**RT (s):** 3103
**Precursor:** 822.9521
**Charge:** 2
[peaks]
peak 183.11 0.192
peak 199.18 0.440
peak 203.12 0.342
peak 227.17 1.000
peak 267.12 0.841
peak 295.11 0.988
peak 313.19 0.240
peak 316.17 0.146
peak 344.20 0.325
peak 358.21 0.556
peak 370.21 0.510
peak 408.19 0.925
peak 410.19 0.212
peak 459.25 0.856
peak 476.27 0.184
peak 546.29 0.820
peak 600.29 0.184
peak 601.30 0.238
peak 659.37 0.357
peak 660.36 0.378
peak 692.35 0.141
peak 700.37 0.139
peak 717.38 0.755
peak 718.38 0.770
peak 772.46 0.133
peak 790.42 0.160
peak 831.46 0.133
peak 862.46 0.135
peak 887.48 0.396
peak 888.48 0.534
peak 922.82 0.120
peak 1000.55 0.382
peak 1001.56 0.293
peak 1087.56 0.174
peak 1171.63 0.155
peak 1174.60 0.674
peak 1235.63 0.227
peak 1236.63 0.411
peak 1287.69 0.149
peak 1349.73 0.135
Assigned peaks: 459.25 y5, 546.29 y6 +S, 659.37 y7 +L, 772.46 y8 +I, 1000.55 y10 +NN, 1087.56 y11 +S, 1174.60 y12 +S, 1287.69 y13 +L, 227.17 b2 +IL, 358.21 b3 +M, 199.18 a2
Best hit: ILMLSSNNILSPASGK
Certainty: near certain
Monoisotopic mass: 1643.8916 Da
Bond coverage: 9 of 15
Source protein: DNA-directed RNA polymerase subunit beta' (rpoC, A0QS66)
Taxon: Mycolicibacterium smegmatis
Precursor neutral mass: 1643.890 Da
Order not shown by the fragments: P12-K16

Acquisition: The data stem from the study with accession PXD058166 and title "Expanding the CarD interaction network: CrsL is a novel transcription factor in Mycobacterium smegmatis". The sample was sourced from Mycolicibacterium smegmatis. Sample conditions: material: cells; genotype: CarD-FLAG; treatment: anhydrotetracycline induction; dose: 1 ng/mL anhydrotetracycline; time: exponential phase (6 h); medium: Middlebrook 7H9 with 0.2% glycerol and 0.05% Tween 80; extract: anti-FLAG immunoprecipitation eluate. The enzyme used for digestion was trypsin. Instrument: Orbitrap Fusion Lumos (fragmentation by HCD).